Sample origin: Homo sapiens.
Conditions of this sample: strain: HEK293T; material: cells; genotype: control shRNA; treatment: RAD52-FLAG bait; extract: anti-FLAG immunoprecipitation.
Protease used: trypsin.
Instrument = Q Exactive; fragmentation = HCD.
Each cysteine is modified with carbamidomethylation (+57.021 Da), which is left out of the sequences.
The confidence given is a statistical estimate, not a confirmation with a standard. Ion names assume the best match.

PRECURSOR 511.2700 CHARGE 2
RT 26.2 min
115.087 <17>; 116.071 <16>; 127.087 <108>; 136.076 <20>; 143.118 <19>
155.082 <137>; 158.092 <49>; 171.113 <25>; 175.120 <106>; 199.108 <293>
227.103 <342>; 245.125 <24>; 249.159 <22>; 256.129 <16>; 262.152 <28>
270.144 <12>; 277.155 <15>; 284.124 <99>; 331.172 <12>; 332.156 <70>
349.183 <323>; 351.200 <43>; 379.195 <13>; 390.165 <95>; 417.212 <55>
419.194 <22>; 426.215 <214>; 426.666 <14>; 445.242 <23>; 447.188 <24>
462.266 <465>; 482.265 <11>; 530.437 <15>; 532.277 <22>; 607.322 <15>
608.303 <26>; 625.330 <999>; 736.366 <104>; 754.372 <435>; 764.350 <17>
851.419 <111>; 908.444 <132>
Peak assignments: y5+ at 625.330 | y4+ at 462.266 | y6+ at 754.372 | PE internal at 227.103 | y3+ at 349.183 | PE-CO internal at 199.108 | y7++ at 426.215 | GP internal at 155.082 | y8+ at 908.444 | y7+ at 851.419 | GP-CO internal at 127.087 | y1+ at 175.120 | y6-H2O+ at 736.366 | GPE internal at 284.124 | PEY internal at 390.165 | y3-NH3+ at 332.156 | y7-H2O++ at 417.212 | y1-NH3+ at 158.092 | y2+ at 262.152 | y5-NH3+ at 608.303 | b2+ at 171.113 | y2-NH3+ at 245.125 | GPEY internal at 447.188 | y4-NH3+ at 445.242 | YI-CO internal at 249.159 | imm Y at 136.076 | a2+ at 143.118 | YI internal at 277.155 | y5-H2O+ at 607.322 | b4-H2O+ at 379.195 | y3-H2O+ at 331.172
Suggested sequence: LGPEYISSR (99%)
Calculated monoisotopic mass: 1020.5240 Da | Intensity explained: 96% | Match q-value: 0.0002 | Measured neutral mass: 1020.525 Da | Residues the ladder does not order: none